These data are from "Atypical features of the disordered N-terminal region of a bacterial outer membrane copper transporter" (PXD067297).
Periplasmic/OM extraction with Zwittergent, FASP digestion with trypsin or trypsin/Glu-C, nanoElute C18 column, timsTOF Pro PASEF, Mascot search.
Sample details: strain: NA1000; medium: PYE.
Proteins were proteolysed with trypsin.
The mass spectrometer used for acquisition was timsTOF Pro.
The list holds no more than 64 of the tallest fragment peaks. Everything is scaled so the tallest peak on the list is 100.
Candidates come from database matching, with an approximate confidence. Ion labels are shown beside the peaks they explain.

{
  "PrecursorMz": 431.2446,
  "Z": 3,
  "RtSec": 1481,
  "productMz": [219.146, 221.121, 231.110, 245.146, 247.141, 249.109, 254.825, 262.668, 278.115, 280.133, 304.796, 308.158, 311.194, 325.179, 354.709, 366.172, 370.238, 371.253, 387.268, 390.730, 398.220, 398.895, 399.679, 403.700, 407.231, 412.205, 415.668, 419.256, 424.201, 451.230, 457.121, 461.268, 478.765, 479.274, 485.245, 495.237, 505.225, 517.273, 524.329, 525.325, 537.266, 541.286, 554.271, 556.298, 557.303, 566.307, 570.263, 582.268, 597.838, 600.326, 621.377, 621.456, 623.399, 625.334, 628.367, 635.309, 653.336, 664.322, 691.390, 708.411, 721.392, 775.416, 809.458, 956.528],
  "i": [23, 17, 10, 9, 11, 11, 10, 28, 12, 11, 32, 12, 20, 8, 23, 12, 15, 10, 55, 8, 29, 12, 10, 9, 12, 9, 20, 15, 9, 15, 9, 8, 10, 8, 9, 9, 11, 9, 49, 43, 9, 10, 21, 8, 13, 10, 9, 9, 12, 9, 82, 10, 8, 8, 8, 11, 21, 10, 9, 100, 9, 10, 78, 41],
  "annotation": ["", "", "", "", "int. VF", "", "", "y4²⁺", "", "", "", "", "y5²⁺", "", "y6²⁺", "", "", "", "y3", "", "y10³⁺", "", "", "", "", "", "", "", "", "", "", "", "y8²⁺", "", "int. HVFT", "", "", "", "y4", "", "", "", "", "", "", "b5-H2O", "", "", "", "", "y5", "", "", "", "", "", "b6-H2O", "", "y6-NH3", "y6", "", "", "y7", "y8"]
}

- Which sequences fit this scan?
  VHVFTSPHLVR - high